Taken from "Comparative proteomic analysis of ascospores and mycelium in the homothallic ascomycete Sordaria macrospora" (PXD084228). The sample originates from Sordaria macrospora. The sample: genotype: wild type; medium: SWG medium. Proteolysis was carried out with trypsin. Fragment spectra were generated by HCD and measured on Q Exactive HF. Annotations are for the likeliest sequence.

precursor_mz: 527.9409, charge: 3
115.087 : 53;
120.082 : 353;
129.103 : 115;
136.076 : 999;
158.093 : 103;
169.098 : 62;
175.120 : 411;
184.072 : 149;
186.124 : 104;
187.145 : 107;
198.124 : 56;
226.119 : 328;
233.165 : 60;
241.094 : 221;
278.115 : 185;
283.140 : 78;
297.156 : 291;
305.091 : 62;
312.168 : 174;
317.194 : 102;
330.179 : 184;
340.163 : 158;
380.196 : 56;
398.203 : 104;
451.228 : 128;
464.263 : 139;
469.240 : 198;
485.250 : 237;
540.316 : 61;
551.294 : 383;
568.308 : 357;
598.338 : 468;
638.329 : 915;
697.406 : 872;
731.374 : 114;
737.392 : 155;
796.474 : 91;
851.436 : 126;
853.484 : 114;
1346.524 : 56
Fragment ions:
175.120: y1
317.194: y3
464.263: y4
551.294: y5
638.329: y6
737.392: y7
851.436: y8
226.119: b2
297.156: b3
398.203: b4
469.240: b5
568.308: b6
731.374: b7
158.093: y1-17
380.196: b4-18
451.228: b5-18
198.124: a2
540.316: a6
278.115: int YN
120.082: imm(F)
136.076: imm(Y)
ID: PQATAVYNVSSFAAR
Certainty: 0.99
PTMs: none | Chemical formula: C70H108N20O22 | Calculated monoisotopic mass: 1580.7947 Da | Matched intensity: 62% | Backbone bonds with an ion: 12 of 14 | Organism: Sordaria macrospora | Residues the ladder does not order: P1-Q2